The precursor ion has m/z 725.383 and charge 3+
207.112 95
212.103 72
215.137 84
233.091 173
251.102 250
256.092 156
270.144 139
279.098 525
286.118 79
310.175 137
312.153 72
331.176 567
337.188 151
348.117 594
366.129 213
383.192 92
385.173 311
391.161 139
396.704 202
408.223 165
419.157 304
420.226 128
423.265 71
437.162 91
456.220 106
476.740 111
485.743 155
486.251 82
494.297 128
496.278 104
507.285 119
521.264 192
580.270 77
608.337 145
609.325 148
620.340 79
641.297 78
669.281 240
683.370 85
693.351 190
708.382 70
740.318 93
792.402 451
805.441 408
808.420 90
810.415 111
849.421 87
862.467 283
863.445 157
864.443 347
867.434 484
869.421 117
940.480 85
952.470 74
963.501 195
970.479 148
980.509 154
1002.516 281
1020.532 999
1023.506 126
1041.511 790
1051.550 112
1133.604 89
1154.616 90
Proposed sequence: TPGGKELTDAAIGTGPVDAIYK
Conf.: almost certain
Mods: none | Chemical formula: C96H156N24O33 | Monoisotopic mass: 2173.1267 Da | Matched intensity: 43% | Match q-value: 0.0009 | Protein: 2-isopropylmalate synthase (leuA, B1XLQ9) | Observed mass: 2173.127 Da | Order not shown by the fragments: T1-L7, T8-A10, Y21-K22
Peaks accounted for: internal PGG at 212.103 | y2 at 310.175 | internal PVD at 312.153 | internal PVDA at 383.192 | y3 at 423.265 | b10-18^2 at 476.740 | b10^2 at 485.743 | y4 at 494.297 | internal PVDAI at 496.278 | b11^2 at 521.264 | y5 at 609.325 | b7 at 683.370 | y6 at 708.382 | y7 at 805.441 | y8 at 862.467 | b19-18^2 at 867.434 | b10-18 at 952.470 | y9 at 963.501 | b10 at 970.479 | y10-18 at 1002.516 | y10 at 1020.532 | b11-18 at 1023.506 | b11 at 1041.511 | y11 at 1133.604 | b12 at 1154.616

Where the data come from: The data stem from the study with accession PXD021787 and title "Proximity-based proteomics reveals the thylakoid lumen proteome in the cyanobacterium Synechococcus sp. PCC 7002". The study covers Synechococcus sp. and Picosynechococcus sp. PCC 7002. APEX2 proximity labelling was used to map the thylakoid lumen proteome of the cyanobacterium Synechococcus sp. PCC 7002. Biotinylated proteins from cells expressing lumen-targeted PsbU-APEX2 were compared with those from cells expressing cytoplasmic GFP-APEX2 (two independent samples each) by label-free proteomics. Recorded for this sample: strain: PCC 7002; material: cells; medium: A+ medium, 37 °C, continuous light; treatment: biotin-phenol 2.5 mM 30 min then H2O2 10 mM 1 min (APEX2 labelling); extract: streptavidin enrichment of biotinylated proteins, on-bead trypsin digest. The digest was prepared with trypsin. The mass spectrometer used for acquisition was Q Exactive HF-X. Where isotope peaks gave a fragment's charge, it was converted to its singly charged m/z.